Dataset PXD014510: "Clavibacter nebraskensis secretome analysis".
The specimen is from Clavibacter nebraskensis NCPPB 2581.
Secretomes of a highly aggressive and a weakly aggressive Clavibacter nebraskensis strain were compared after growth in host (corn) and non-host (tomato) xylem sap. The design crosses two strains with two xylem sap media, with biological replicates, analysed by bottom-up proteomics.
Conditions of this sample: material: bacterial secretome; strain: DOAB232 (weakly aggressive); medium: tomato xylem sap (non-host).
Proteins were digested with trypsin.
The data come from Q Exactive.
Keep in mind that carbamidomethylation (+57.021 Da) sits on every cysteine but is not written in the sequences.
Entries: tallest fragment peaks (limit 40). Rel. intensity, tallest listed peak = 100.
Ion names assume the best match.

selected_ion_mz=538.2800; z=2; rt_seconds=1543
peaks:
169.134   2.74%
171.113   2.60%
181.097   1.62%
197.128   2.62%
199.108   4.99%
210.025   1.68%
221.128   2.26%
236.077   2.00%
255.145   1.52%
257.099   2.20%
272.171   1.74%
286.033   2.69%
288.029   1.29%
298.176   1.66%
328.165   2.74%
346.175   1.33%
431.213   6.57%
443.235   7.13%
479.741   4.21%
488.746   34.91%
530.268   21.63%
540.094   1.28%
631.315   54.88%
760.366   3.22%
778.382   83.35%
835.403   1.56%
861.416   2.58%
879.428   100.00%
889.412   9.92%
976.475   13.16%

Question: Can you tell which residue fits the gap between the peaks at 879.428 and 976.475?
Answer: Spacing 97.047 -> proline (P), residue mass 97.053.

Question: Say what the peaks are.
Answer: y2 +PR (272.171); y4 +GN (443.235); y5 +S (530.268); y6 +T (631.315); y7 +F (778.382); y8 +T (879.428); y9 +P (976.475); y9++ (488.746); b2 +VP (197.128); b3 +T (298.176); y2-NH3 (255.145); y7-H2O (760.366); y8-H2O (861.416); y8-H2O++ (431.213); y9-H2O++ (479.741); a2 (169.134); internal-PT-CO (171.113); internal-PT-H2O (181.097); internal-PT (199.108); internal-PTF-H2O (328.165); internal-PTF (346.175)

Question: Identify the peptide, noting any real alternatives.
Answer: VPTFTSGNPR
Match confidence: confident, 99%

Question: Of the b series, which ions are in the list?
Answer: b2 and b3.

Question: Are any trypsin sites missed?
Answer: Missed cleavages: none.

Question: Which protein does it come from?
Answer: Extracellular nuclease (CMN_00751, A0AAI9EJP9), residues 303 to 312.

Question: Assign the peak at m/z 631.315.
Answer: At m/z 631.315: y6, corresponding to the last 6 residues (TSGNPR), charge 1+.